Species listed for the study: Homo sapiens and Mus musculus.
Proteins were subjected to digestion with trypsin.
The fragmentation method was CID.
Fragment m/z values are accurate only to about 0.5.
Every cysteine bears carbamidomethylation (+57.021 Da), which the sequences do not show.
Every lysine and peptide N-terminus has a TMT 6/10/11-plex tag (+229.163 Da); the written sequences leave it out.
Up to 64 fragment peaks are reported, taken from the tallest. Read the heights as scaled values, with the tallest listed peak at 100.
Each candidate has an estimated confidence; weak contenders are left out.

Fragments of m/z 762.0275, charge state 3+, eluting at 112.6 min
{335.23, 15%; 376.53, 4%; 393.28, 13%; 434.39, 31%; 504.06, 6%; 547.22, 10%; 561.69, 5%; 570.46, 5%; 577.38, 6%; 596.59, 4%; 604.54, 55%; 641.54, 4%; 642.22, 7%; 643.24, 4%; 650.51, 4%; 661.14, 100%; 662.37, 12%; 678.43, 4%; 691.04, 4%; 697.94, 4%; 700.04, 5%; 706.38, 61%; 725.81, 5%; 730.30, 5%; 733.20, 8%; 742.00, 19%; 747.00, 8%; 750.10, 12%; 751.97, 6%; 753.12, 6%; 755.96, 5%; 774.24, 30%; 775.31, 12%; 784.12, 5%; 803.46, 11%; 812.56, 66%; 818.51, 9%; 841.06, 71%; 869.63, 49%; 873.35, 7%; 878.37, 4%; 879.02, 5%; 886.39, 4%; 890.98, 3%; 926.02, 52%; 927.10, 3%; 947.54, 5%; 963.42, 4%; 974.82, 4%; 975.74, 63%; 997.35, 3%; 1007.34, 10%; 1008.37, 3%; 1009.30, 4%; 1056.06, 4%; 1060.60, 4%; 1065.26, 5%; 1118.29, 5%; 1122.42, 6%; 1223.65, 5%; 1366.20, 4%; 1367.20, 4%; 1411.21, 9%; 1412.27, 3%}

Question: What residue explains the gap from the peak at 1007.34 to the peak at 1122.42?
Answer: That is a gap of 115.08, so it matches aspartate (D) (residue mass 115.03).

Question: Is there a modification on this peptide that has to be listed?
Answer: No modification to report.

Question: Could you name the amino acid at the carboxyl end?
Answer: It is arginine (R).

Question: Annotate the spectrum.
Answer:
335.23,y2+
393.28,b1+
434.39,y3+
547.22,y4+
604.54,y5+
661.14,y6+
706.38,b9++
747.00,b10-H2O++
774.24,y7+
775.31,y7+ isotope
803.46,b11-H2O++
812.56,b11++
841.06,b12++
869.63,b13++
873.35,y8+
878.37,b5+
926.02,b14++
975.74,b15++
1007.34,b6+
1008.37,b6+ isotope
1122.42,b7+
1411.21,b9+
1412.27,b9+ isotope

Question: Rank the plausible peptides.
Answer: YPCDLEDCEVLGGLVCR [confident]

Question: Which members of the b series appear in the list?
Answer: b1, b5, b6, b7, b9, b11, b12, b13, b14 and b15.